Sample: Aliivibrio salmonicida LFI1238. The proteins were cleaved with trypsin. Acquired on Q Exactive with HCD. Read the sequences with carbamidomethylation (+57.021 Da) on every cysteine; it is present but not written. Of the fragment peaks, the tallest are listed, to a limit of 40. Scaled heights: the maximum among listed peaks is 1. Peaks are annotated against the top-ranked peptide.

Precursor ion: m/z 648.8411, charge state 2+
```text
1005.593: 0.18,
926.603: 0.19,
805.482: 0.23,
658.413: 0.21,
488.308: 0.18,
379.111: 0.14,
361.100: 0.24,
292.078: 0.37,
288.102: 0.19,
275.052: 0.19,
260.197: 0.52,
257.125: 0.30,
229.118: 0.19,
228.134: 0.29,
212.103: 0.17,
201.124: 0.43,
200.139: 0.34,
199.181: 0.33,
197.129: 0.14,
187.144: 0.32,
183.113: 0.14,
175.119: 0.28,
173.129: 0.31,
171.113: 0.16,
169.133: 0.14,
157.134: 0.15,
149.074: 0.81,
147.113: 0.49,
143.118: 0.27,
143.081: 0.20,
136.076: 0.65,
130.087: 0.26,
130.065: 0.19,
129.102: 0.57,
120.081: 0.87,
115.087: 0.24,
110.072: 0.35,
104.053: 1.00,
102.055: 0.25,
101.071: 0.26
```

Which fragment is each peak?
104.053: imm(M), 120.081: imm(F), 129.102: y1-H2O, 130.087: y1-NH3, 147.113: y1, 260.197: y2, 292.078: b2, 361.100: b3-H2O, 379.111: b3, 488.308: y4, 658.413: y6, 805.482: y7, 1005.593: y9

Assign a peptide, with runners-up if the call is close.
1) MCSIFGILDIK, secure

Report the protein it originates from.
asparagine synthase (glutamine-hydrolyzing) (asnB, B6EHL2), residues 1 to 11.

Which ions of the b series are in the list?
b2 and b3.